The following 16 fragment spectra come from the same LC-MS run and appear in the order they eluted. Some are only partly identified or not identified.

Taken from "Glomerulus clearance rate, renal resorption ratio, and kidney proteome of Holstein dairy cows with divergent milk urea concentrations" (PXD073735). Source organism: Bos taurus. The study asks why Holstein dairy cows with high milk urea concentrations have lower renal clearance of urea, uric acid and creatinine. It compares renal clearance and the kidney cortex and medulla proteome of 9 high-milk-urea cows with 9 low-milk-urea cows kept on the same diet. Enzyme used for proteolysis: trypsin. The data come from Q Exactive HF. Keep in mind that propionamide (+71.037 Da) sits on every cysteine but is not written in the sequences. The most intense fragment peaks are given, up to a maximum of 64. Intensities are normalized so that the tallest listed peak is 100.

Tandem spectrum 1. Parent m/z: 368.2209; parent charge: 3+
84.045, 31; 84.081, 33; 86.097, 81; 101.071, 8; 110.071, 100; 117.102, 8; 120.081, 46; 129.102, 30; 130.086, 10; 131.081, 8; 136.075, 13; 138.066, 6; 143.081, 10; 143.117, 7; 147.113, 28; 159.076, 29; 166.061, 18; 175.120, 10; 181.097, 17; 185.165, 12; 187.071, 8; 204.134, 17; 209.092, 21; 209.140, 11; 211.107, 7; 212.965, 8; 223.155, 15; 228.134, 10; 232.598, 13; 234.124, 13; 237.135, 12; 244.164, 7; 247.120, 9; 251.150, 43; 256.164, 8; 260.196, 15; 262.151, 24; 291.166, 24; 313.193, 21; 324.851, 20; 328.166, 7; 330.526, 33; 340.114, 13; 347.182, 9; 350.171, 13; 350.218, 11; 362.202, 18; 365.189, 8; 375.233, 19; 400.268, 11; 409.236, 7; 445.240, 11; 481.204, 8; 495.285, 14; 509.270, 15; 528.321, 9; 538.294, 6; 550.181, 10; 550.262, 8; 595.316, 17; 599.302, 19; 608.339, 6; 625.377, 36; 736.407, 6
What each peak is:
- imm. Q-NH3, 84.045
- imm. K-NH3, 84.081
- imm. L/I, 86.097
- imm. Q, 101.071
- imm. H, 110.071
- y1-H2O, 129.102
- y1-NH3, 130.086
- y1, 147.113
- a2, 223.155
- y2, 244.164
- b2, 251.150
- y5²⁺, 313.193
- y8³⁺, 330.526
- b3, 350.218
- y3, 400.268
- y8²⁺, 495.285
- y4, 528.321
- y5, 625.377
- y6-NH3, 736.407
Proposed peptide: LHVQPQRPK (confident, 99%)

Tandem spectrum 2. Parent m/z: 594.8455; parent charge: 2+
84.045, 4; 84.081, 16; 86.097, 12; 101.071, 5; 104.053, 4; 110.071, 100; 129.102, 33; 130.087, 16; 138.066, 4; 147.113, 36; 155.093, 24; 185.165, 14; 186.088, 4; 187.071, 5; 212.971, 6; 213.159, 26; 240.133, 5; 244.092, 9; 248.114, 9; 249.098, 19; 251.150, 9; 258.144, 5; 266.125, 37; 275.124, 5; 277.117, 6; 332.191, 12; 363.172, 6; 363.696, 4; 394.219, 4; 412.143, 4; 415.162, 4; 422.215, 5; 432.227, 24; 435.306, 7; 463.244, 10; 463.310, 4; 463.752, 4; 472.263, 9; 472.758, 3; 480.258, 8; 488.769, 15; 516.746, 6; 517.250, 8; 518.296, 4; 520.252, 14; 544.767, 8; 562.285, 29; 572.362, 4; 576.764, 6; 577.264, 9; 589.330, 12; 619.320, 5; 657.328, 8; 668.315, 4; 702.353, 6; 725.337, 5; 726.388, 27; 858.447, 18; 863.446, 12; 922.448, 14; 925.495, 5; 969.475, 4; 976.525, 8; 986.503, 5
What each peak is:
- imm. K-NH3, 84.081
- imm. L/I, 86.097
- imm. H, 110.071
- y1-H2O, 129.102
- y1-NH3, 130.087
- y1, 147.113
- a2, 185.165
- internal-AN, 186.088
- b2, 213.159
- internal-LH, 251.150
- internal-HH, 275.124
- y7²⁺, 363.696
- y8²⁺, 432.227
- b9²⁺, 472.263
- y9-NH3²⁺, 480.258
- y9²⁺, 488.769
- y5, 518.296
- y6, 589.330
- y7, 726.388
- y8, 863.446
- b9-H2O, 925.495
- y9, 976.525
Proposed peptide: VLLHHAANSVK (confident, 99%)

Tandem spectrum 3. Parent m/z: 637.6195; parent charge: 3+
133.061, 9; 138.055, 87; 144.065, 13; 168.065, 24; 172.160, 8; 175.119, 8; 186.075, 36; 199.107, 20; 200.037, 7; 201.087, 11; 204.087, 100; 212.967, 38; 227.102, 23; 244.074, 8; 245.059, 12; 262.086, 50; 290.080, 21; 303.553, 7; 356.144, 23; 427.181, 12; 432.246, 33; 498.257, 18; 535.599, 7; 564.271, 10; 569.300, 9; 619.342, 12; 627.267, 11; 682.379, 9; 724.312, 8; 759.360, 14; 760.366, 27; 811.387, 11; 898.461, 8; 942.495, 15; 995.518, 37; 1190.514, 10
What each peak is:
- a2, 262.086
- b2, 290.080
- internal-PEE, 356.144
- internal-PEEA, 427.181
- y4, 432.246
- y9²⁺, 498.257
- y5, 569.300
- y6, 682.379
- y15²⁺, 811.387
- y8, 898.461
- y9, 995.518
Proposed peptide: DCPEEAEAPTDLHPTSK (probable, 90%)

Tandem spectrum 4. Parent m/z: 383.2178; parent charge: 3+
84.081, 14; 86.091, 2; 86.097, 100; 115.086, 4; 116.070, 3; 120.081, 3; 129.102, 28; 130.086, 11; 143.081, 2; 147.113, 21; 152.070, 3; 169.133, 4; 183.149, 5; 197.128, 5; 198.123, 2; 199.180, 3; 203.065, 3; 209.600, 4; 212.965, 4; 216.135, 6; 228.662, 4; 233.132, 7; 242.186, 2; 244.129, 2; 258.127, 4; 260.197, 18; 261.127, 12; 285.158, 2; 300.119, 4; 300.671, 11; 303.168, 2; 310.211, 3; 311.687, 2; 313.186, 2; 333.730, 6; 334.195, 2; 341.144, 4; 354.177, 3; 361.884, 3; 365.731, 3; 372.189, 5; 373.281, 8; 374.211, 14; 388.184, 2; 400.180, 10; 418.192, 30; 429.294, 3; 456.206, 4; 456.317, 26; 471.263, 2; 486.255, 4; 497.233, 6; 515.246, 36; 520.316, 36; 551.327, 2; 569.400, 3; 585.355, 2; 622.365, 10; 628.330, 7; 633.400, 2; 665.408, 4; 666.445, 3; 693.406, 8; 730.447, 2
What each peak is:
- imm. K-NH3, 84.081
- imm. L/I, 86.097
- y1-H2O, 129.102
- y1-NH3, 130.086
- b3-H2O²⁺, 143.081
- y1, 147.113
- b2-H2O, 198.123
- internal-SD, 203.065
- b4²⁺, 209.600
- b2, 216.135
- internal-IM(+15.99)-CO, 233.132
- y2-H2O, 242.186
- b5²⁺, 258.127
- y2, 260.197
- internal-IM(+15.99), 261.127
- b3-H2O, 285.158
- internal-SDP, 300.119
- b3, 303.168
- y6-CH4SO²⁺, 333.730
- precursor-CH4SO³⁺, 361.884
- y6²⁺, 365.731
- y3, 373.281
- internal-IM(+15.99)L, 374.211
- b7²⁺, 388.184
- b4-H2O, 400.180
- b4, 418.192
- y4-CH4SO, 456.317
- internal-PIM(+15.99)L, 471.263
- b5-H2O, 497.233
- b5, 515.246
- y4, 520.316
- y5-CH4SO, 569.400
- b6, 628.330
- y5, 633.400
- y6, 730.447
Proposed peptide: SKSDPIM(+15.99)LLK (confident, 99%)

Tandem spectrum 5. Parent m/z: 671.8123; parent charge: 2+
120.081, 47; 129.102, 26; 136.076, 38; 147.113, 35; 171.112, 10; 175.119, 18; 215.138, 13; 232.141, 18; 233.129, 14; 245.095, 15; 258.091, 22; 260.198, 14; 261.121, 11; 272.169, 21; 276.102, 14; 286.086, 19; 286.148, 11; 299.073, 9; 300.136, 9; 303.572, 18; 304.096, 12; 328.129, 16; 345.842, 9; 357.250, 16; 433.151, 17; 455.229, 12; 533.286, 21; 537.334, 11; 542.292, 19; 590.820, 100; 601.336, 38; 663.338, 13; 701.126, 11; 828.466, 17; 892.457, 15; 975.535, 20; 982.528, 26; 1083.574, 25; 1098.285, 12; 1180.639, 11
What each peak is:
- imm. F, 120.081
- y1-H2O, 129.102
- imm. Y, 136.076
- y1, 147.113
- y2, 260.198
- a2, 276.102
- b2-H2O, 286.086
- b2, 304.096
- y3, 357.250
- b3-H2O, 433.151
- internal-PM(+15.99)PL, 455.229
- y5, 601.336
- y7-CH4SO, 828.466
- y7, 892.457
- y8-CH4SO, 975.535
Proposed peptide: ECFYQPM(+15.99)PLK (confident, 99%)

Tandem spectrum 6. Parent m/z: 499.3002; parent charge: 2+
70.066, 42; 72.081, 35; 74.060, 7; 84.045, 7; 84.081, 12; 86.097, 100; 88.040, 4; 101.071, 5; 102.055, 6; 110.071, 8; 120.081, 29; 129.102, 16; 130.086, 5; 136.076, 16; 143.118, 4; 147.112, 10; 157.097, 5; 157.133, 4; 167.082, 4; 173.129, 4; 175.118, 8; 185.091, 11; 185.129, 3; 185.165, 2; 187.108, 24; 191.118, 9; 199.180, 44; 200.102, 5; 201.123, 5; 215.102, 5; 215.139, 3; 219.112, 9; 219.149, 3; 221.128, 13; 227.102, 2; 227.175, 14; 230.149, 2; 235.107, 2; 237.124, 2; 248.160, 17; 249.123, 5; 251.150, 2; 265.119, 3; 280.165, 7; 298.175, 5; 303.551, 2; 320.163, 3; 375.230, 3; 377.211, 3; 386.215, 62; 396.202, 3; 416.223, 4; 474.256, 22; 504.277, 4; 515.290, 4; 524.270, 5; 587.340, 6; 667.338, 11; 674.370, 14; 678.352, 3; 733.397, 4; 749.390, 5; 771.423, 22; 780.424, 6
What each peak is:
- imm. P, 70.066
- imm. T, 74.060
- imm. E-H2O, 84.045
- imm. K-NH3, 84.081
- imm. L/I, 86.097
- imm. E, 102.055
- y1-H2O, 129.102
- y1-NH3, 130.086
- y1, 147.112
- internal-PS-CO, 157.097
- internal-PS-H2O, 167.082
- internal-SL-CO, 173.129
- internal-PS, 185.091
- a2, 199.180
- internal-SL, 201.123
- internal-PE, 227.102
- b2, 227.175
- y2-H2O, 230.149
- y2, 248.160
- internal-LPS-H2O, 280.165
- internal-LPS, 298.175
- y7-H2O²⁺, 377.211
- y7²⁺, 386.215
- y4, 474.256
- internal-PSLPE, 524.270
- y5, 587.340
- y6, 674.370
- y7, 771.423
Proposed peptide: LLPSLPETK (confident, 99%)

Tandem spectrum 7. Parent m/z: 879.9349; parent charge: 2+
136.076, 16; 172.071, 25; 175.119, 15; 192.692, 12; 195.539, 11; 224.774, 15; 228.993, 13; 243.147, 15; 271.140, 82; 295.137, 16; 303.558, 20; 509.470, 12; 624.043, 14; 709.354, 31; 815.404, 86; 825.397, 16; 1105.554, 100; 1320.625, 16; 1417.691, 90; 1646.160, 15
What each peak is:
- b2, 172.071
- y1, 175.119
- a3, 243.147
- b3, 271.140
- y12²⁺, 709.354
- y9, 1105.554
- y11, 1320.625
- y12, 1417.691
Proposed peptide: GNVAPSQPEETDVFLR (probable, 90%)

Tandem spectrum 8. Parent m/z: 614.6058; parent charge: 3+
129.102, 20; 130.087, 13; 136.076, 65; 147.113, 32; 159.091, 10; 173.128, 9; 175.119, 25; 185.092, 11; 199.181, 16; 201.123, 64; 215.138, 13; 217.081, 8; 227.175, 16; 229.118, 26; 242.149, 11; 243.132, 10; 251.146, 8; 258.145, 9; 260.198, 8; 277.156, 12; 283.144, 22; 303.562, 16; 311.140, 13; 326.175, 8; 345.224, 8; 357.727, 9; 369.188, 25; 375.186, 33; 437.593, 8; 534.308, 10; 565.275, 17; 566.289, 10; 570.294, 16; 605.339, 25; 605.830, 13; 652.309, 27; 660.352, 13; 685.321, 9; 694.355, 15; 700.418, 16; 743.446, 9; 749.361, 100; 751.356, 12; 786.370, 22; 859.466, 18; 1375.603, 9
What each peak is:
- imm. Y, 136.076
- y1, 175.119
- y5²⁺, 283.144
- b2, 311.140
- y7²⁺, 375.186
- y5, 565.275
- y6, 652.309
- y7, 749.361
Proposed peptide: YFVQGMGYM(+15.99)PSASMTR (possible, 45%); alternatively YFVQGM(+15.99)GYMPSASMTR (possible, 45%)

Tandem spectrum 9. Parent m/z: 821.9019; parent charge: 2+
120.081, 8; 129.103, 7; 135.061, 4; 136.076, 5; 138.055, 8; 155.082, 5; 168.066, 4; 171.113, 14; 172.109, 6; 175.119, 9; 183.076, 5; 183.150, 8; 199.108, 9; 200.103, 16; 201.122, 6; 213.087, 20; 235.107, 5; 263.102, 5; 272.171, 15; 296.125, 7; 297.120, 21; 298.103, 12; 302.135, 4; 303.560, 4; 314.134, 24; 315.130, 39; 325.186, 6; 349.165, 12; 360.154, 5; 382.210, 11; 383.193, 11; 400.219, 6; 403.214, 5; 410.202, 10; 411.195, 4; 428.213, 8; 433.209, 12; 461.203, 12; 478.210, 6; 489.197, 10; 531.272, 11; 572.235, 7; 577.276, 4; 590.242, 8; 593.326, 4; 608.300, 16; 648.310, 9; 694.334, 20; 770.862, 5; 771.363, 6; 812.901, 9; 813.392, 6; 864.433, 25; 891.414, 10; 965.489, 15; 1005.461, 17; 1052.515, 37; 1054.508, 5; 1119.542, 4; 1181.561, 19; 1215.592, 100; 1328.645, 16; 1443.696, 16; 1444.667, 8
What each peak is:
- internal-AV, 171.113
- a2, 172.109
- y1, 175.119
- b2-NH3, 183.076
- b2, 200.103
- b3-H2O, 297.120
- b3-NH3, 298.103
- b3, 315.130
- internal-PIN, 325.186
- y2, 349.165
- internal-PING, 382.210
- a4, 400.219
- b4-H2O, 410.202
- b4, 428.213
- y3, 478.210
- y4, 577.276
- y10²⁺, 608.300
- y5, 648.310
- precursor-H2O²⁺, 812.901
- precursor-NH3²⁺, 813.392
- y7, 891.414
- y8, 1005.461
- y10, 1215.592
- y12, 1443.696
Proposed peptide: QADIPINGWAVECR (confident, 99%)
Probably mixed in: TPDFESTGLYGAMPR [z=2] - b2 199.108, y2 272.171, b3 314.134, y3 403.214, b4 461.203, y5 531.272, b5 590.242, y6 694.334, y8 864.433, y9 965.489, y10 1052.515, y11 1181.561

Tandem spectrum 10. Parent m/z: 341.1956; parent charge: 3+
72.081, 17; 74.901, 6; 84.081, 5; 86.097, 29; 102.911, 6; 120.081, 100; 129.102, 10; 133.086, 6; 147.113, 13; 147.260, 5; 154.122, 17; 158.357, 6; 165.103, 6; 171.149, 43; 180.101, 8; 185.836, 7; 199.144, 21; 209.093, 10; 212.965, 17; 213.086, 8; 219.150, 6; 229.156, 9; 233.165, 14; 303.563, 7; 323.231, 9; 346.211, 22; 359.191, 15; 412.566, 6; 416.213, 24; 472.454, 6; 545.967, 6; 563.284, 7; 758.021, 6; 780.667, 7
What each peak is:
- imm. V, 72.081
- imm. K-NH3, 84.081
- imm. L/I, 86.097
- imm. F, 120.081
- y1-H2O, 129.102
- y1, 147.113
- a2, 171.149
- y3²⁺, 180.101
- b2, 199.144
- internal-PD, 213.086
- b3, 346.211
- y3, 359.191
- y4, 416.213
- y5, 563.284
Proposed peptide: VVFIFGPDK (confident, 99%)

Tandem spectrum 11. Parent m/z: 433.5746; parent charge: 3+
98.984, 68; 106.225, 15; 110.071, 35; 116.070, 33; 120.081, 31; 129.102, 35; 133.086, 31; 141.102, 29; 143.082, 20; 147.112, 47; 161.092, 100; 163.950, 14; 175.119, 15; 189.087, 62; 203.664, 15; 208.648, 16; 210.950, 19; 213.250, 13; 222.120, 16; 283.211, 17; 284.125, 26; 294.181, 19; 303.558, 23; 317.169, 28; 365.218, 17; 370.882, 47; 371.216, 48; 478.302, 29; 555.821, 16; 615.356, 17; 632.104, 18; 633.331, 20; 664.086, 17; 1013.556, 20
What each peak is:
- imm. H, 110.071
- imm. F, 120.081
- y1-H2O, 129.102
- y1, 147.112
- a2, 161.092
- b2, 189.087
- internal-PAD, 284.125
- y2, 294.181
- y3, 365.218
- y10³⁺, 370.882
- y10³⁺+i, 371.216
- y4, 478.302
- y10²⁺, 555.821
- y5, 615.356
- internal-PADLVH, 633.331
Proposed peptide: TSPADLVHLAFK (confident, 99%)

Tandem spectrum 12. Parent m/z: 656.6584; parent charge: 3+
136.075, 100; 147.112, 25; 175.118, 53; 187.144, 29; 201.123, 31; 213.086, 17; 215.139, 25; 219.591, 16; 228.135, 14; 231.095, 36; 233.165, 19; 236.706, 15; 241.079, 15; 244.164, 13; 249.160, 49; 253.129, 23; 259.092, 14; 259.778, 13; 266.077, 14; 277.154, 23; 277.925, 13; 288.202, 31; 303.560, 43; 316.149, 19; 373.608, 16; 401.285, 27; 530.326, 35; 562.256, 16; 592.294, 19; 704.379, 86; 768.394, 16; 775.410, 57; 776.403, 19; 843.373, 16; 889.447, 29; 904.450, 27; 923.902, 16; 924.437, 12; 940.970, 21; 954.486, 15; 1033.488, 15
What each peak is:
- imm. Y, 136.075
- y1, 175.118
- internal-IT-CO, 187.144
- internal-TE-H2O, 213.086
- internal-IT, 215.139
- internal-TE, 231.095
- internal-EE-H2O, 241.079
- a2, 249.160
- internal-EE, 259.092
- b2, 277.154
- y2, 288.202
- internal-TDV, 316.149
- y3, 401.285
- y4, 530.326
- b5, 592.294
- y5, 704.379
- y6, 775.410
- y7, 904.450
- y8, 1033.488
Proposed peptide: YITDVLTEEEACEILR (confident, 99%)

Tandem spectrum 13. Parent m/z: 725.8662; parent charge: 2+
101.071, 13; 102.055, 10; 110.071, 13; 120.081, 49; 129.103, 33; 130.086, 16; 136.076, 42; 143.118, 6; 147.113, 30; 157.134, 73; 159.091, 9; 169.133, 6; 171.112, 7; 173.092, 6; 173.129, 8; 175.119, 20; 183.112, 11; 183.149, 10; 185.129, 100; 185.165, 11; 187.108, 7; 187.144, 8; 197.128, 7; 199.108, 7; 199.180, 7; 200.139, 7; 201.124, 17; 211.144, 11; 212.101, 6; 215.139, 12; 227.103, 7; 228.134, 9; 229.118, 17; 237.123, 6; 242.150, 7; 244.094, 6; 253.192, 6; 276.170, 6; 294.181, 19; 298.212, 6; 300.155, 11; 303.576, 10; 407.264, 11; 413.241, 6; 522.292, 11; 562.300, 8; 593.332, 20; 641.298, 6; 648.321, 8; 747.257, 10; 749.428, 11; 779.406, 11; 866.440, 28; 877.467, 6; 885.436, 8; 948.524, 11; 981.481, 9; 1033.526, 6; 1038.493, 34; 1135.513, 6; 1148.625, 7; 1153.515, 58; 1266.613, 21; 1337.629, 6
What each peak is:
- imm. F, 120.081
- y1-H2O, 129.103
- y1-NH3, 130.086
- y1, 147.113
- a2, 157.134
- imm. W, 159.091
- b2, 185.129
- internal-LD-CO, 201.124
- internal-LD, 229.118
- y2-H2O, 276.170
- y2, 294.181
- b3, 298.212
- internal-ALD, 300.155
- y3, 407.264
- b4, 413.241
- y4, 522.292
- y5, 593.332
- y6, 779.406
- y7, 866.440
- y8, 981.481
- y9, 1038.493
- y10-H2O, 1135.513
- y10, 1153.515
- y11, 1266.613
- y12, 1337.629
Proposed peptide: LALDGDSWADIFK (confident, 99%)

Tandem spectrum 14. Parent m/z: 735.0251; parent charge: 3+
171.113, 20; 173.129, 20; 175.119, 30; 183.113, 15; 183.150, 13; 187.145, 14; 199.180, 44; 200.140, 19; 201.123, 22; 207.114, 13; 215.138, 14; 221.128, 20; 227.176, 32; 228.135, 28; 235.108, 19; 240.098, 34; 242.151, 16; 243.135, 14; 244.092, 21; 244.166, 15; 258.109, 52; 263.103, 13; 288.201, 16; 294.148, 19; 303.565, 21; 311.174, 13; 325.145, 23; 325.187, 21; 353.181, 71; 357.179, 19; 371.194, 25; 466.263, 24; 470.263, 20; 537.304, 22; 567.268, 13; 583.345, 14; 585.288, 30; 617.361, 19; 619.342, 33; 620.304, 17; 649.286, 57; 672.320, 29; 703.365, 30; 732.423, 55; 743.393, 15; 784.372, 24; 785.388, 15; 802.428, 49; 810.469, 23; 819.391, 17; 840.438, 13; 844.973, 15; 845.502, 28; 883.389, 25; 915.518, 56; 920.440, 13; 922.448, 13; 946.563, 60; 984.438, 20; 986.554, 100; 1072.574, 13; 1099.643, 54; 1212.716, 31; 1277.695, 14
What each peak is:
- a2, 199.180
- b2, 227.176
- y2, 294.148
- y5²⁺, 325.145
- b4, 470.263
- b5, 583.345
- y5-CH4SO, 585.288
- y5, 649.286
- y6-CH4SO, 672.320
- b7, 810.469
- y7-CH4SO, 819.391
- y7, 883.389
- y8-CH4SO, 920.440
- y8, 984.438
- b9, 1072.574
Proposed peptide: ILENIQVFDFTFSPEEM(+15.99)K (confident, 99%)

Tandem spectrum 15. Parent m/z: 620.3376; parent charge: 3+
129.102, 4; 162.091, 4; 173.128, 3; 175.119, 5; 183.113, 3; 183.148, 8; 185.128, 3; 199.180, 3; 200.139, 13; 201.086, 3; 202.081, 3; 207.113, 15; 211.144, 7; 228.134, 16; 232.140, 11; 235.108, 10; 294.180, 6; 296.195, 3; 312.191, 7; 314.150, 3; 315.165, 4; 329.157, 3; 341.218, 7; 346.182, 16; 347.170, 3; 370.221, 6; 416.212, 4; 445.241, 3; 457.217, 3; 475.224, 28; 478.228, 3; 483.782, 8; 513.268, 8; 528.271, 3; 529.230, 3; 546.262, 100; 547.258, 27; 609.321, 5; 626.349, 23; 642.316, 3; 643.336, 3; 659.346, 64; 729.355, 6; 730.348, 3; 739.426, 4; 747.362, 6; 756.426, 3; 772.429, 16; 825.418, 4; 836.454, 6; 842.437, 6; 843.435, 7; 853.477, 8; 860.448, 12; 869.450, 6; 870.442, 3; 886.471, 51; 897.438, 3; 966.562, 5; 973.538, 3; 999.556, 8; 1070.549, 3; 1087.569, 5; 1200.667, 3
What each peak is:
- y1, 175.119
- internal-PL-CO, 183.148
- internal-LA, 185.128
- internal-NL-CO, 200.139
- internal-AE, 201.086
- internal-SN, 202.081
- a2, 207.113
- internal-PL, 211.144
- internal-NL, 228.134
- y2, 232.140
- b2, 235.108
- internal-PLT-H2O, 294.180
- internal-PLT, 312.191
- b3-H2O, 314.150
- internal-SNL, 315.165
- y3-NH3, 329.157
- internal-NLI, 341.218
- y3, 346.182
- internal-LTSN, 416.212
- b4, 445.241
- y4-H2O, 457.217
- y4, 475.224
- internal-PLTSN, 513.268
- y5-NH3, 529.230
- y5, 546.262
- internal-PLTSNL, 626.349
- y6-NH3, 642.316
- y6, 659.346
- b7-H2O, 729.355
- b7, 747.362
- y7, 772.429
- b8-H2O, 842.437
- b8, 860.448
- y8-NH3, 869.450
- y8, 886.471
- b9, 973.538
- y9, 999.556
- b10-NH3, 1070.549
- b10, 1087.569
- b11, 1200.667
Proposed peptide: FSPLTSNLINLLAENGR (confident, 99%)

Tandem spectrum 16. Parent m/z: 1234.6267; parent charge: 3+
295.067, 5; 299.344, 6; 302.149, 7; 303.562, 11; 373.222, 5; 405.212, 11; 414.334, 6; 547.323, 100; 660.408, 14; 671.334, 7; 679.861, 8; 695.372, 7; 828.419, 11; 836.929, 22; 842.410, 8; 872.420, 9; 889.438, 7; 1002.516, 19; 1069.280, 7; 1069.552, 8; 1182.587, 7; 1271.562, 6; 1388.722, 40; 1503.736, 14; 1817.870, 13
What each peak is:
- internal-PGF, 302.149
- b3, 405.212
- y5, 547.323
- y6, 660.408
- b8-NH3, 872.420
- b8, 889.438
- b9, 1002.516
- y12, 1388.722
- y13, 1503.736
- y17, 1817.870
Proposed peptide: QYLAQEGVIDQISNIIVGADADPFSSFYLPGFVK (possible, 60%)